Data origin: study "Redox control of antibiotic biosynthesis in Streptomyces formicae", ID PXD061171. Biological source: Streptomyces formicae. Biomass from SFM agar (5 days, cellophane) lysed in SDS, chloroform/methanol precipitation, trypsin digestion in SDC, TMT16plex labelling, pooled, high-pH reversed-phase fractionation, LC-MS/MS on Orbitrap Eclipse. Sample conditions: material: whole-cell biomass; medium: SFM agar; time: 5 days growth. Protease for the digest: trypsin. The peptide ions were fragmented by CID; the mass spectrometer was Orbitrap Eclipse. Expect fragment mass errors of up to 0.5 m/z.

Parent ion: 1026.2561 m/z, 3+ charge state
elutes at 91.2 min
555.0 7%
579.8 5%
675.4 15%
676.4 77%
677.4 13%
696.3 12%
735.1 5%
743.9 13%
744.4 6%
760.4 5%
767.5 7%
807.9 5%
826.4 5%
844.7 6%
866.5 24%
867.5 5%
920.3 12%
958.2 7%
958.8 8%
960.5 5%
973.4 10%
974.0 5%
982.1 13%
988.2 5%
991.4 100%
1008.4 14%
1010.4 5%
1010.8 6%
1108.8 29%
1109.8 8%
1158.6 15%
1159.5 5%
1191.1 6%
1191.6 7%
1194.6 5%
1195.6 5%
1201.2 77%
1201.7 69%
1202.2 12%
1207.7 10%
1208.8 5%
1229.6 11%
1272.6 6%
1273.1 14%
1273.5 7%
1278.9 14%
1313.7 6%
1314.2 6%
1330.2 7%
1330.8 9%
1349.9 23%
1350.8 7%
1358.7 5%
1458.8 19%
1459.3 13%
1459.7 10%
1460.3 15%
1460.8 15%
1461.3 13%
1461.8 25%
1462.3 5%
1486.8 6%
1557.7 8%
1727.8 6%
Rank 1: [+304.2071]-IYDAVYEAQEAGIAAVK[+304.2071]PGAK[+304.2071]
Estimated probability: 99%
Modified residues: a TMTpro tag on the N-terminus, a TMTpro tag on K17 and a TMTpro tag on K21; Chemical formula: C122[13C]21H229N27[15N]6O40; Explained intensity: 48%; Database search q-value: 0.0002; Protein: Xaa-Pro aminopeptidase (KY5_3975, A0A291QC02); Residues: 334-354; Taxon: Streptomyces formicae
Peaks accounted for: 1201.2 [b17²⁺], 676.4 [y4], 1108.8 [y5], 866.5 [b5], 1349.9 [y8], 1458.8 [a10], 1158.6 [b7], 675.4 [y8²⁺], 1278.9 [y7], 743.9 [b10²⁺], 677.4 [y4 M+1], 696.3 [b3], 1229.6 [b8], 1207.7 [y6], 1557.7 [b11], 1109.8 [y5 M+1], 1350.8 [y8 M+1], 767.5 [b4], 1330.2 [y20²⁺], 555.0 [y5²⁺], 1314.2 [b20²⁺], 1486.8 [b10], 1727.8 [b13], 1208.8 [y6 M+1], 867.5 [b5 M+1], 1159.5 [b7 M+1], 807.9 [b12²⁺]